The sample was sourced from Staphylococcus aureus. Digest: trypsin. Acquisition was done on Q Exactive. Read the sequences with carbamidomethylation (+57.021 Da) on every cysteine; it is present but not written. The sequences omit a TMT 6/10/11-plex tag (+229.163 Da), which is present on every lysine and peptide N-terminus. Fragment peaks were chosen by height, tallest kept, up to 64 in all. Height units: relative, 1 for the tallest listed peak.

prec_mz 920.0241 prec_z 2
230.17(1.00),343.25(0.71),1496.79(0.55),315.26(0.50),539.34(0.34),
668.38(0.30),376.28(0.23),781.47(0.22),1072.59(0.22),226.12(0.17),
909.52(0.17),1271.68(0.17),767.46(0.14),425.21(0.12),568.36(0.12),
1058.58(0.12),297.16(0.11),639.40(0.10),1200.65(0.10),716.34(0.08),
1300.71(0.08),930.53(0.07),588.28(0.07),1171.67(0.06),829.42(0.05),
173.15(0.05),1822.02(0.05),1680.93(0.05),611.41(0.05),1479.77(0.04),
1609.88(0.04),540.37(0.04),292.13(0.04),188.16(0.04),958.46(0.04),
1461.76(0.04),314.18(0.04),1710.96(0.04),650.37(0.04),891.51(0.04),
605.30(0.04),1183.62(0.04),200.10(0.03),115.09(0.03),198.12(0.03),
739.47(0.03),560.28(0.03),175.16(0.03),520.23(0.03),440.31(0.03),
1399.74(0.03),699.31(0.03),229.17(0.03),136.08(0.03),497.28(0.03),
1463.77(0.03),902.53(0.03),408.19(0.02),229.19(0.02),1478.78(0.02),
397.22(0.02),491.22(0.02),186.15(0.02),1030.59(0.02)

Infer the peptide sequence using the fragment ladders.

The precursor is at m/z 920.0241, its charge is 2+, and its neutral mass is 1838.034 Da.

Reading the y ions from the C-terminus, with water plus a proton (19.018) as the start:
y1 376.28: +357.26 = K(+229.16)
y2 539.34: +163.06 = Y
y3 668.38: +129.04 = E
y4 781.47: +113.09 = L/I
y5 909.52: +128.05 = Q
y6 1072.59: +163.07 = Y
y7 1200.65: +128.06 = Q
y8 1271.68: +71.03 = A
y9 1399.74: +128.06 = Q
y10 1496.79: +97.05 = P
Gap from the last y ion to MH+: 342.25 = L/I with the terminal +229.16

From the N-terminus, the b series, with one proton (1.007) as its origin:
b1 343.25: +342.24 = L/I with the terminal +229.16
b2 440.31: +97.06 = P
b3 568.36: +128.05 = Q
b4 639.40: +71.04 = A
b5 767.46: +128.06 = Q
b6 930.53: +163.07 = Y
b7 1058.58: +128.05 = Q
b8 1171.67: +113.09 = L/I
b9 1300.71: +129.04 = E
b10 1463.77: +163.06 = Y
The last b ion falls 357.26 short of MH+ minus water, which corresponds to K(+229.16)

The sequence assigned to this spectrum is LPQAQYQIEYK, and its computed mass is 1838.034 Da. The steps do not tell L from I, so the letters chosen there are not shown by the ladders.

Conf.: 0.99
Peak annotations: 136.08: imm Y | 198.12: internal-PQ-CO | 200.10: internal-QA | 226.12: internal-PQ | 230.17: tag ion | 292.13: internal-QY | 297.16: internal-PQA | 315.26: a1+ | 343.25: b1+ | 376.28: y1+ | 425.21: internal-PQAQ | 440.31: b2+ | 491.22: internal-QAQY | 539.34: y2+ | 540.37: a3+ | 568.36: b3+ | 588.28: internal-PQAQY | 611.41: a4+ | 639.40: b4+ | 650.37: y3-H2O+ | 668.38: y3+ | 716.34: internal-PQAQYQ | 739.47: a5+ | 767.46: b5+ | 781.47: y4+ | 891.51: y5-H2O+ | 902.53: a6+ | 909.52: y5+ | 930.53: b6+ | 1030.59: a7+ | 1058.58: b7+ | 1072.59: y6+ | 1171.67: b8+ | 1183.62: y7-NH3+ | 1200.65: y7+ | 1271.68: y8+ | 1300.71: b9+ | 1399.74: y9+ | 1463.77: b10+ | 1478.78: y10-H2O+ | 1479.77: y10-NH3+ | 1496.79: y10+